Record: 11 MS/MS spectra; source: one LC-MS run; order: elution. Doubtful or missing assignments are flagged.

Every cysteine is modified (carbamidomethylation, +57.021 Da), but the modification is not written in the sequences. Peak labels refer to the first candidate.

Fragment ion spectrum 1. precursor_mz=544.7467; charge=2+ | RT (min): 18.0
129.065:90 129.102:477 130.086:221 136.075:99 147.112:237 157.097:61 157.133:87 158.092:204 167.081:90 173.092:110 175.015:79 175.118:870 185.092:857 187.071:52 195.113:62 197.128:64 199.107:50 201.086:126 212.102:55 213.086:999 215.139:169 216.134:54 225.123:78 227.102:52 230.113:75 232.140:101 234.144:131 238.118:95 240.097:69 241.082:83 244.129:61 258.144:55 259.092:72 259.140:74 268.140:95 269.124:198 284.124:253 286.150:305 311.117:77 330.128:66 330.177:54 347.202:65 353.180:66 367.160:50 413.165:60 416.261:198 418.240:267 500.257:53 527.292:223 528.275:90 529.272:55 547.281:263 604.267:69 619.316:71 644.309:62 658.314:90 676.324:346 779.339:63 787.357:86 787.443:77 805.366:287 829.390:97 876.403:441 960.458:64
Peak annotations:
ion	m/z
b(2)	213.086
y(1)	175.118
a(2)	185.092
y(8)	876.403
y(6)	676.324
y(7)	805.366
y(4)	418.240
y(5)	547.281
b(3)	284.124
y(1)-NH3	158.092
int(AE)	201.086
int(AT)	173.092
y(6)-H2O	658.314
y(7)-H2O	787.357
int(EE-H2O)	241.082
y(2)-NH3	259.140
int(EE)	259.092
int(AEE)	330.128
y(3)	347.202
int(AAT)	244.129
b(4)	413.165
y(5)-H2O	529.272
y(3)-NH3	330.177
int(DA)	187.071
Potential peptides:
- [Delta:H(2)C(2)]-ADAEEEAATR [highly likely]
Calculated mass: 1087.4782 Da | Share of listed intensity explained: 57% | Bonds covered: 7 of 9 | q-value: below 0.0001

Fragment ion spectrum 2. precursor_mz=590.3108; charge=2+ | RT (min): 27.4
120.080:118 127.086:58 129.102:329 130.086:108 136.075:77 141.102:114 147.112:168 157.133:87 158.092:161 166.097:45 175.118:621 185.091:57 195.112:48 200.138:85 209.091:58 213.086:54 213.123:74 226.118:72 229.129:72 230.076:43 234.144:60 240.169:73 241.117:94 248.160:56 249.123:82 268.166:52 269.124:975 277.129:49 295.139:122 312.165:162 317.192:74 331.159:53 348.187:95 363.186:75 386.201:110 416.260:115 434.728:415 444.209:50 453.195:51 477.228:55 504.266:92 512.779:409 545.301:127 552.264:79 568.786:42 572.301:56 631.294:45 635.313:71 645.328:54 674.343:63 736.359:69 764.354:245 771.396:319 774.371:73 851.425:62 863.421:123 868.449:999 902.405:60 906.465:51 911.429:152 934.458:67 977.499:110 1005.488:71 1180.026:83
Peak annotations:
ion	m/z
y(8)	868.449
y(1)	175.118
y(8)(2+)	434.728
y(9)(2+)	512.779
y(7)	771.396
b(6)	764.354
b(2)	312.165
y(1)-NH3	158.092
y(5)	545.301
b(7)	863.421
b(2)-NH3	295.139
y(4)	416.260
y(7)(2+)	386.201
a(9)	977.499
y(9)-NH3(2+)	504.266
int(PPEEV)	552.264
y(3)	317.192
y(2)-NH3	229.129
b(9)	1005.488
b(5)	635.313
a(6)	736.359
b(8)	934.458
y(6)	674.343
y(8)-NH3	851.425
int(PPEE)	453.195
a(8)	906.465
int(PP)	195.112
Potential peptides:
- [Delta:H(2)C(2)]-ERPPEEVAAR [more likely than not]

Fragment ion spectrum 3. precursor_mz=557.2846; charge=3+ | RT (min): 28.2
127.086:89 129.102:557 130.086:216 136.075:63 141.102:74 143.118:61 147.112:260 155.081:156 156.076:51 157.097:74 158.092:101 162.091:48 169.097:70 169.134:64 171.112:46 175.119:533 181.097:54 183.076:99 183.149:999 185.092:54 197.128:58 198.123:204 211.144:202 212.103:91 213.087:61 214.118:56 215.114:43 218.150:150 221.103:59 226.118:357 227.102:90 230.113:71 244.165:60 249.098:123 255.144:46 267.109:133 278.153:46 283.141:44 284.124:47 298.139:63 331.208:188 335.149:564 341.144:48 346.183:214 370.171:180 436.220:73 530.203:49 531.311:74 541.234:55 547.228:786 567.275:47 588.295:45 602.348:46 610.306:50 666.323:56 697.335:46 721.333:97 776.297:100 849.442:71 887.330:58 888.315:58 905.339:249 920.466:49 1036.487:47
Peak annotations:
ion	m/z
y(1)-H2O	129.102
b(2)	226.118
y(1)	147.112
y(1)-NH3	130.086
a(2)	198.123
y(2)	218.150
y(7)	721.333
b(5)-NH3	436.220
y(14)(2+)	666.323
y(9)	920.466
Potential peptides:
- [Delta:H(2)C(2)]-AQLGGPEAAKSDETAAK [about even]

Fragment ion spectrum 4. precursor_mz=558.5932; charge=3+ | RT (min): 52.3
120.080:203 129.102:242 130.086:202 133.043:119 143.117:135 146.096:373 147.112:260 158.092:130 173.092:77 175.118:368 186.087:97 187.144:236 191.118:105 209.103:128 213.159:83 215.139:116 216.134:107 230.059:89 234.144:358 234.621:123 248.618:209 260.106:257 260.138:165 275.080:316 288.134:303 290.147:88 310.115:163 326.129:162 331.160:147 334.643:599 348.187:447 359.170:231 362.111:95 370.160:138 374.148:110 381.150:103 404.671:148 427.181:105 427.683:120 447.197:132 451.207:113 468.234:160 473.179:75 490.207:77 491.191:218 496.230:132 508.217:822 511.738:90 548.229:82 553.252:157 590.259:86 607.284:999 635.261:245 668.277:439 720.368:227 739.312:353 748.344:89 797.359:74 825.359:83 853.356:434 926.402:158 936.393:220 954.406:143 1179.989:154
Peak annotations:
ion	m/z
y(5)	607.284
y(4)	508.217
b(6)(2+)	334.643
y(3)	348.187
b(6)	668.277
b(8)	853.356
a(1)	146.096
y(2)	234.144
b(7)	739.312
int(CN)	275.080
b(2)	288.134
y(1)	147.112
int(VC)	260.106
y(1)-H2O	129.102
int(TI-CO)	187.144
b(3)	359.170
y(6)	720.368
b(9)-H2O	936.393
y(4)-NH3	491.191
b(4)(2+)	248.618
Imm-F	120.080
y(1)-NH3	130.086
a(2)	260.138
int(HGD)	310.115
b(6)-NH3(2+)	326.129
y(8)(2+)	468.234
b(5)	553.252
y(3)-NH3	331.160
b(9)	954.406
b(7)(2+)	370.160
b(4)	496.230
int(NA-CO)	158.092
int(AH)	209.103
Imm-C(cam)	133.043
int(TI)	215.139
int(VCN)	374.148
y(2)-H2O	216.134
b(8)(2+)	427.181
int(AHGD)	381.150
int(NA)	186.087
int(CNS)	362.111
y(5)-NH3	590.259
int(IV)	213.159
a(8)	825.359
y(4)-H2O	490.207
Potential peptides:
- [Delta:H(2)C(2)]-FNAHGDANTIVCNSK [more likely than not]

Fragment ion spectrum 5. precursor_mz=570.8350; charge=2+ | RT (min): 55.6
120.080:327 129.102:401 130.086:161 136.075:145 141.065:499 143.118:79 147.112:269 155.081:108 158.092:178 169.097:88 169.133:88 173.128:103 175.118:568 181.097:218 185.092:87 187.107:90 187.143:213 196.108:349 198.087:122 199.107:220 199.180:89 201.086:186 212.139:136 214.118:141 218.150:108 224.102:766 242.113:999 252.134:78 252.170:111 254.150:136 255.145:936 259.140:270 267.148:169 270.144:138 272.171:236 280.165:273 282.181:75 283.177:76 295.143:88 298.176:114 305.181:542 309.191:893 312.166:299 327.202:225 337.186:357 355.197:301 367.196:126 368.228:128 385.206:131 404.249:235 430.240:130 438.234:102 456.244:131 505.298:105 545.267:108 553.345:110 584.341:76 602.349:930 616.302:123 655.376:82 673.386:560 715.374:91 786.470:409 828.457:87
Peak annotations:
ion	m/z
b(3)	242.113
y(6)	602.349
b(3)-H2O	224.102
y(7)	673.386
y(3)	305.181
b(2)	141.065
y(8)	786.470
y(1)-H2O	129.102
b(4)-H2O	337.186
b(4)	355.197
int(PTV-H2O)	280.165
y(1)	147.112
y(4)	404.249
a(4)	327.202
int(PT)	199.107
int(PT-H2O)	181.097
y(1)-NH3	130.086
a(3)	214.118
int(APT)	270.144
int(PTVS)	385.206
int(PTVSA)	456.244
int(PTV)	298.176
y(2)	218.150
y(5)	505.298
int(VS)	187.107
int(AP)	169.097
y(7)-H2O	655.376
int(APT-H2O)	252.134
y(6)-H2O	584.341
int(LAP)	282.181
Potential peptides:
- [Delta:H(2)C(2)]-GGTILAPTVSAK [highly likely]
Calculated mass: 1139.6550 Da | Share of listed intensity explained: 55% | Bonds covered: 10 of 11 | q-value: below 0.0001

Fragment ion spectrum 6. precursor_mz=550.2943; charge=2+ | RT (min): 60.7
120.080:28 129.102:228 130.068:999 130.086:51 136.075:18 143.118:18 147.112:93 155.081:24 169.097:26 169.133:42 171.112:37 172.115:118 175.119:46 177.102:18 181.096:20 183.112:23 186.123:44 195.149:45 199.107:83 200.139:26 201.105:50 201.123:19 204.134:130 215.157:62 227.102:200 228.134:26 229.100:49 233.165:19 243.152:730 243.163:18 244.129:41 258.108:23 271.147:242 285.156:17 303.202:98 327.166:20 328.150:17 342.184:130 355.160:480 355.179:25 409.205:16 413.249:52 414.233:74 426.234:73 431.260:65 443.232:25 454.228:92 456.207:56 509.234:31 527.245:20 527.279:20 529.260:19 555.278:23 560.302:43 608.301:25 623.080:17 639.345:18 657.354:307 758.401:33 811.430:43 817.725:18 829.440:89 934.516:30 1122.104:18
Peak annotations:
ion	m/z
a(2)	243.152
int(PEQ)	355.160
y(6)	657.354
b(2)	271.147
y(1)-H2O	129.102
y(2)	204.134
b(3)	342.184
y(3)	303.202
y(1)	147.112
int(PEQV)	454.228
y(8)	829.440
y(4)-NH3	414.233
y(4)	431.260
int(TPEQ)	456.207
y(4)-H2O	413.249
y(1)-NH3	130.086
y(2)-H2O	186.123
y(8)-H2O	811.430
y(5)	560.302
y(7)	758.401
b(4)	443.232
y(6)-H2O	639.345
int(QVG)	285.156
int(TPE)	328.150
Potential peptides:
- [Delta:H(2)C(2)]-IMATPEQVGK [highly likely]
Calculated mass: 1098.5743 Da | Share of listed intensity explained: 56% | Bonds covered: 8 of 9 | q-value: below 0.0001

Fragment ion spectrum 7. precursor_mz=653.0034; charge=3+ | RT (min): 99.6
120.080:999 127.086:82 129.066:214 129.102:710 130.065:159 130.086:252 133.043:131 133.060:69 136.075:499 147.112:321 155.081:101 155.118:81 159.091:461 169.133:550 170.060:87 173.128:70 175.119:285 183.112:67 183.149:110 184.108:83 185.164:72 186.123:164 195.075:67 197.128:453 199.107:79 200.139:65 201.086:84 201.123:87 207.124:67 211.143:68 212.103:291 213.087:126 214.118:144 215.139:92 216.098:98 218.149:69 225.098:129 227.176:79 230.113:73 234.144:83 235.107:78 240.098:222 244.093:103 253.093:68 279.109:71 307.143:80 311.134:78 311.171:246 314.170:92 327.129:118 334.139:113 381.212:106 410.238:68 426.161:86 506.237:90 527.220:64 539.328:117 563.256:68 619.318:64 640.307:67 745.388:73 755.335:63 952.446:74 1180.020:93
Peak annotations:
ion	m/z
Imm-F	120.080
y(1)-H2O	129.102
a(2)	169.133
b(2)	197.128
y(1)	147.112
y(1)-NH3	130.086
b(3)	311.171
Imm-C(cam)	133.043
y(3)	381.212
y(2)	234.144
b(4)	410.238
y(5)	640.307
y(6)	755.335
Potential peptides:
- [Delta:H(2)C(2)]-VANVIVDHSLQDCVFSK [highly likely]
Calculated mass: 1955.9775 Da | Share of listed intensity explained: 40% | Bonds covered: 8 of 16 | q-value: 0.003

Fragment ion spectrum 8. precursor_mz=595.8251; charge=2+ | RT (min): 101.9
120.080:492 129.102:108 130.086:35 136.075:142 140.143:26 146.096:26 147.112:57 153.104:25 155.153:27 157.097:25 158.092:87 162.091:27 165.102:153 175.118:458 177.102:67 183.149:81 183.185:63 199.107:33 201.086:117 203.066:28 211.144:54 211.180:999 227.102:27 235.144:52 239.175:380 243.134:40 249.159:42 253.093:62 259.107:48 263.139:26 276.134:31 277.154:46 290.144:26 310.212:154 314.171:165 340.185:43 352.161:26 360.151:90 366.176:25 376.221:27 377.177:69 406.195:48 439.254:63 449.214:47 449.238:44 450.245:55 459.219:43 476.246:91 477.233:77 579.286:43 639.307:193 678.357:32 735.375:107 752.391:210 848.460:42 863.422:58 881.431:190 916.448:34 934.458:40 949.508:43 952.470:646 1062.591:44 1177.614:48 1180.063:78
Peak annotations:
ion	m/z
a(2)	211.180
y(8)	952.470
y(1)	175.118
b(2)	239.175
y(6)	752.391
y(5)	639.307
y(7)	881.431
int(LAE)	314.171
b(3)	310.212
Imm-Y	136.075
int(AE)	201.086
y(4)	476.246
y(3)-NH3	360.151
y(1)-NH3	158.092
int(AELY)	477.233
y(3)	377.177
b(4)	439.254
y(7)-H2O	863.422
int(YV-CO)	235.144
int(ELY)	406.195
int(LY)	277.154
y(4)-NH3	459.219
int(LY-CO)	249.159
int(EL)	243.134
y(8)-H2O	934.458
int(SD)	203.066
int(LYV)	376.221
y(2)	290.144
int(YV)	263.139
Potential peptides:
- [Delta:H(2)C(2)]-VLAELYVSDR [more likely than not]

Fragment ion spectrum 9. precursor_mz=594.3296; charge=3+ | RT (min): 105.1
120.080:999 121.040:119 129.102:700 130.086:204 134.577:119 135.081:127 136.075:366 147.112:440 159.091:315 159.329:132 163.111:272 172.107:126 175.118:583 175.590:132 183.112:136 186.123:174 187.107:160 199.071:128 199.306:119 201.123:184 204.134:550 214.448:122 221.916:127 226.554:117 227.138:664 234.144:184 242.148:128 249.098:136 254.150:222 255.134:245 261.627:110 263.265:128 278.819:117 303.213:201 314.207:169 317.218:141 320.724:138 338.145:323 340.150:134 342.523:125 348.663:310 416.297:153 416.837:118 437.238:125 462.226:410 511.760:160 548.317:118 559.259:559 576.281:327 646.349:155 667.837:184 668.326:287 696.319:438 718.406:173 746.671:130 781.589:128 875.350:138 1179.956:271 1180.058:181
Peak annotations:
ion	m/z
Imm-F	120.080
y(1)-H2O	129.102
b(4)	559.259
y(2)	204.134
y(1)	147.112
b(5)	696.319
b(7)(2+)	462.226
b(9)(2+)	576.281
b(5)(2+)	348.663
a(5)	668.326
y(1)-NH3	130.086
y(2)-H2O	186.123
int(LSL)	314.207
b(8)(2+)	511.760
y(2)-NH3	187.107
y(3)	317.218
b(5)-NH3(2+)	340.150
Potential peptides:
- [Delta:H(2)C(2)]-RDFNHINVELSLLGK [highly likely]
Calculated mass: 1779.9632 Da | Share of listed intensity explained: 44% | Bonds covered: 8 of 14 | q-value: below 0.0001

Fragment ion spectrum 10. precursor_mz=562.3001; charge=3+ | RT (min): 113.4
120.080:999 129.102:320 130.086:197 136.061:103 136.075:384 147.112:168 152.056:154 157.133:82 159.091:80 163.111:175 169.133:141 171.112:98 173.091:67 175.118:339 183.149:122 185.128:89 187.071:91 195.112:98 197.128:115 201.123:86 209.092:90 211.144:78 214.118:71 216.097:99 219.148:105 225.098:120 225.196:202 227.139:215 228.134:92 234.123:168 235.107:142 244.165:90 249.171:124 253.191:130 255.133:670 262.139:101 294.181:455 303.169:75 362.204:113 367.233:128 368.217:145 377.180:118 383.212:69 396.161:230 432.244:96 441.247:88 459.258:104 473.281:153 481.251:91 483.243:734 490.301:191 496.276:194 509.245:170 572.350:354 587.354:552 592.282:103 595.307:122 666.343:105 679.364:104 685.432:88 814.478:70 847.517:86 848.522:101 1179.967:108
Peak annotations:
ion	m/z
Imm-F	120.080
b(4)	483.243
b(2)	255.133
y(5)	587.354
y(2)	294.181
y(1)-H2O	129.102
a(2)	227.139
y(1)-NH3	130.086
y(4)	490.301
y(1)	147.112
b(3)	368.217
y(3)(2+)	197.128
b(6)-H2O	679.364
int(SQ)	216.097
int(PP)	195.112
int(AD)	187.071
int(PPVF)	441.247
int(TA)	173.091
Potential peptides:
- [Delta:H(2)C(2)]-LDLDLTADSQPPVFK [highly likely]
Calculated mass: 1683.8720 Da | Share of listed intensity explained: 47% | Bonds covered: 8 of 14 | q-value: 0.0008

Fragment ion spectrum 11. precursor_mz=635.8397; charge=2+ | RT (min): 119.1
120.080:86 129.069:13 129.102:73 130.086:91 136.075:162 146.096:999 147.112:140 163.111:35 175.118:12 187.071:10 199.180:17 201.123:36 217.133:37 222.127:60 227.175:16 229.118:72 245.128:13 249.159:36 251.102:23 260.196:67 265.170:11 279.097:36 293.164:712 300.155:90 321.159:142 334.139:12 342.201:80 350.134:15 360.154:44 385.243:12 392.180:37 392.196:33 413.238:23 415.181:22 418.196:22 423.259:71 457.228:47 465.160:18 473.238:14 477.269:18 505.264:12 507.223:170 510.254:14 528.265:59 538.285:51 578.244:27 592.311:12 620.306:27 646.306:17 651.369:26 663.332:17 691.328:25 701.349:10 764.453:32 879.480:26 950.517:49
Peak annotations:
ion	m/z
a(1)	146.096
a(2)	293.164
b(4)	507.223
Imm-Y	136.075
b(2)	321.159
y(1)	147.112
y(1)-NH3	130.086
int(ADL)	300.155
Imm-F	120.080
int(DLL)	342.201
y(1)-H2O	129.102
int(DL)	229.118
y(3)	423.259
y(2)	260.196
y(4)	538.285
y(8)	950.517
int(DLLD)	457.228
int(LDY)	392.180
int(DY)	279.097
int(DL-CO)	201.123
b(3)	392.196
y(6)	764.453
b(5)	620.306
y(5)	651.369
y(7)	879.480
int(DY-CO)	251.102
int(ADLL)	413.238
int(LL-CO)	199.180
int(LL)	227.175
a(5)	592.311
int(FAD)	334.139
int(LLDY)	505.264
int(AD)	187.071
Potential peptides:
- [Delta:H(2)C(2)]-FFADLLDYIK [highly likely]
Calculated mass: 1269.6645 Da | Share of listed intensity explained: 86% | Bonds covered: 8 of 9 | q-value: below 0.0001

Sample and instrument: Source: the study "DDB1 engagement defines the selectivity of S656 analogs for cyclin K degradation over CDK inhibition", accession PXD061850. Taxon: Homo sapiens. Conditions of this sample: strain: OCI-AML5; material: cells. Digestion protease: trypsin. MS2 spectra: HCD, acquired on Q Exactive HF.